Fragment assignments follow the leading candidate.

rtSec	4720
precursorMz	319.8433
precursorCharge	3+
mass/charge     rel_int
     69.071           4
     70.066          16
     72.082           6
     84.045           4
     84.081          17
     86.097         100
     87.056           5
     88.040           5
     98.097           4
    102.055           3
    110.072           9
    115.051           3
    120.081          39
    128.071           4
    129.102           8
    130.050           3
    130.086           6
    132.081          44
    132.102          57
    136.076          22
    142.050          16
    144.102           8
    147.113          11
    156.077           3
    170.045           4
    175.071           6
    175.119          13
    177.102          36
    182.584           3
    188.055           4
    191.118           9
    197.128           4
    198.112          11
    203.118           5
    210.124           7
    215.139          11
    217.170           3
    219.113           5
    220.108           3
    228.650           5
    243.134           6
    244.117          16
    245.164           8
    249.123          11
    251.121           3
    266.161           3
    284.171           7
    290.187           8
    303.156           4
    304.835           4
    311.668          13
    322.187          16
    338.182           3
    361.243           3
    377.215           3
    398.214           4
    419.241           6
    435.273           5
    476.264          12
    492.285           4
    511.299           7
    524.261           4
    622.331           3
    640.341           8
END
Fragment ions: 84.045 = Imm-E-H2O, 84.081 = Imm-K-NH3, 86.097 = Imm-L/I, 87.056 = Imm-N, 102.055 = Imm-E, 110.072 = Imm-H, 120.081 = Imm-F, 129.102 = y1-H2O, 130.086 = y1-NH3, 147.113 = y1, 177.102 = a1, 266.161 = y2-H2O, 284.171 = y2, 290.187 = a2, 311.668 = y5-H2O(2+), 377.215 = y6(2+), 398.214 = y3, 511.299 = y4, 622.331 = y5-H2O, 640.341 = y5
Call: (cam)-FIELNHK
Confidence: likely
Measured neutral mass: 956.508 Da

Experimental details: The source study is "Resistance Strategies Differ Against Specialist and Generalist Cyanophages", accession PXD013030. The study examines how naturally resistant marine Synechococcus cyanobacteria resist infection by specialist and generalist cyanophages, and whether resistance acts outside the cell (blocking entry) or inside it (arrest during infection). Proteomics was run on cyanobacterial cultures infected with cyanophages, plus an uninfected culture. Sample conditions: organism: Synechococcus; treatment: cyanophage infection. The protein sample was treated with trypsin for digestion. Acquisition details: instrument Q Exactive, fragmentation HCD.